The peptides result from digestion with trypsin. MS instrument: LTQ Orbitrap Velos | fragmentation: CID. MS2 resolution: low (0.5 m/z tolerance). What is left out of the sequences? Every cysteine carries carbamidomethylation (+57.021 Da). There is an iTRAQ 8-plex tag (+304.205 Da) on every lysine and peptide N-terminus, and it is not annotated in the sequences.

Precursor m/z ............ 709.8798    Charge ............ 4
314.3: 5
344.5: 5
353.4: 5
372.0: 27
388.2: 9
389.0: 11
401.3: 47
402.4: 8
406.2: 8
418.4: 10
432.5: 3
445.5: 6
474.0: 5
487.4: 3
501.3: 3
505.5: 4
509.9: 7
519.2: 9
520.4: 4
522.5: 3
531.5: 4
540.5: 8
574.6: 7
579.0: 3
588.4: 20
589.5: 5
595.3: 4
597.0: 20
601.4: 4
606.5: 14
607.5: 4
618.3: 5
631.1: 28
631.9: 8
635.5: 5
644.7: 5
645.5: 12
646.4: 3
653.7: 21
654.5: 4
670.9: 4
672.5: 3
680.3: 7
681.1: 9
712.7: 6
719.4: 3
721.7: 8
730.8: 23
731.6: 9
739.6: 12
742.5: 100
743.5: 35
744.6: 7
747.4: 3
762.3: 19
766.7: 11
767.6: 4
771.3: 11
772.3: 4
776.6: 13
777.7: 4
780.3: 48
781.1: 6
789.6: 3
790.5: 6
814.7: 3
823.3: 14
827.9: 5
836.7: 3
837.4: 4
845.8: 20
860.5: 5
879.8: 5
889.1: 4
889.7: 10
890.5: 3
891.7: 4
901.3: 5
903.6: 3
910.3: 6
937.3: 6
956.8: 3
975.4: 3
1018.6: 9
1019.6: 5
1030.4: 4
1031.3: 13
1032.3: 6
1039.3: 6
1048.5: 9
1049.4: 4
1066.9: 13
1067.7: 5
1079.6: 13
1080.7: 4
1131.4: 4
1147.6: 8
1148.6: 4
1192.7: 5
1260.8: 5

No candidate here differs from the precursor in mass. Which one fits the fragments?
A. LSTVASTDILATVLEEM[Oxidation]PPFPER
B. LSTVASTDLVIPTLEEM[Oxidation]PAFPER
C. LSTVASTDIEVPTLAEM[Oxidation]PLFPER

The answer is A. A count of matched b and y ions gives 26 for A, 13 for B and 12 for C.

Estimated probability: 0.99
Fragment ions:
401.3,y3
645.5,y5
742.5,y6
372.0,y6++
889.7,y7
1018.6,y8
1147.6,y9
1260.8,y10
631.1,y10++
766.7,y13++
823.3,y14++
937.3,y16++
1031.3,y18++
1066.9,y19++
418.4,b1
505.5,b2
606.5,b3
776.6,b5
389.0,b5++
1079.6,b8
540.5,b8++
597.0,b9++
653.7,b10++
739.6,b12++
845.8,b14++
1048.5,b17++
487.4,b2-H2O
588.4,b3-H2O
780.3,b13-H2O++
730.8,b12-H2O++ or y12++
402.4,y3 iso1
589.5,b3-H2O iso1
607.5,b3 iso1
646.4,y5 iso1
743.5,y6 iso1
777.7,b5 iso1
890.5,y7 iso1
1019.6,y8 iso1
1080.7,b8 iso1
1148.6,y9 iso1